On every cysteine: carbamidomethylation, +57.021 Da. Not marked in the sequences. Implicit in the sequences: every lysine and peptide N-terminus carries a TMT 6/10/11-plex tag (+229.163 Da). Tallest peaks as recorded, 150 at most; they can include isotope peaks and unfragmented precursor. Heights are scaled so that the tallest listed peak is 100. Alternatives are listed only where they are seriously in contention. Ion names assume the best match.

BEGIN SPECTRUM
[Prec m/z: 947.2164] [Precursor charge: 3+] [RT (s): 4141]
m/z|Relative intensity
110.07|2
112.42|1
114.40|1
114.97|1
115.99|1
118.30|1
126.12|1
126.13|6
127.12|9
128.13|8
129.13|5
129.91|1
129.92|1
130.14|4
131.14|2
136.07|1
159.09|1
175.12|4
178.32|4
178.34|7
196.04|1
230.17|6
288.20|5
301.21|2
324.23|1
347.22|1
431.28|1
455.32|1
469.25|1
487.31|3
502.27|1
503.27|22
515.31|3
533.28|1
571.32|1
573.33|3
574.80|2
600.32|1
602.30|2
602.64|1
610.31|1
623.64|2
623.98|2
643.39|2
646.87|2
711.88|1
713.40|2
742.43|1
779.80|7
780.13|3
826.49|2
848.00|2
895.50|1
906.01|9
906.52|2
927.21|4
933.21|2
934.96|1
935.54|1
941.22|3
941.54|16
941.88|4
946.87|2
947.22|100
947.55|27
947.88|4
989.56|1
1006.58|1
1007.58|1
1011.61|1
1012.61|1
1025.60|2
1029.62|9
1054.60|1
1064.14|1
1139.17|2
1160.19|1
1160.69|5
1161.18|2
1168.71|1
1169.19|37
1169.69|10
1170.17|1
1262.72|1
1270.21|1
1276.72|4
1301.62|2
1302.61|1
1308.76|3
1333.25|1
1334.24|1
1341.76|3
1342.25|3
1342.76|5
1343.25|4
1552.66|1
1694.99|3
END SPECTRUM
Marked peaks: 175.12 = y1, 288.20 = y2, 571.32 = y5, 1029.62 = y7, 515.31 = y7++, 1694.99 = y14, 848.00 = y14++, 1064.14 = y17++, 1169.19 = y19++, 779.80 = y19+++, 1270.21 = y21++, 301.21 = b1, 503.27 = b3, 600.32 = b4, 713.40 = b5, 826.49 = b6, 989.56 = b7, 573.33 = b8++, 1341.76 = b10, 906.01 = b15++, 1276.72 = b20++, 1333.25 = b21++, 1011.61 = y7-H2O, 1012.61 = y7-NH3, 1160.19 = y19-H2O++, 1160.69 = y19-NH3++, 941.22 = parent-H2O+++, 941.54 = parent-NH3+++, 947.22 = parent+++, 324.23 = internal-PIL, 643.39 = internal-PILYR, 136.07 = imm Y, 230.17 = cleaved tag, 126.12 = reporter, 126.13 = reporter, 127.12 = reporter, 128.13 = reporter, 129.13 = reporter, 130.14 = reporter, 131.14 = reporter, 780.13 = y19+++ isotope, 906.52 = b15++ isotope, 941.88 = parent-NH3+++ isotope, 947.55 = parent+++ isotope, 947.88 = parent+++ 2nd isotope, 1161.18 = y19-NH3++ isotope, 1169.69 = y19++ isotope
Candidate: ASDPILYRPVAVALDTKGPEIR - high
Elemental formula: C123[13C]8H217N31[15N]2O36
Precursor mass error: -3.5 ppm
Cleavages seen: 12 of 21
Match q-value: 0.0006
Protein match: Pyruvate kinase PKM (PKM, P14618)
Position in protein: 99-120

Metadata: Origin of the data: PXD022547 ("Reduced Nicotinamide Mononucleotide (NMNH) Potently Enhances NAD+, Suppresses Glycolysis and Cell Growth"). Sample source (organism): Homo sapiens. Recorded for this sample: material: cultured cells. The peptides result from digestion with trypsin. Acquired on Orbitrap Fusion Lumos with HCD.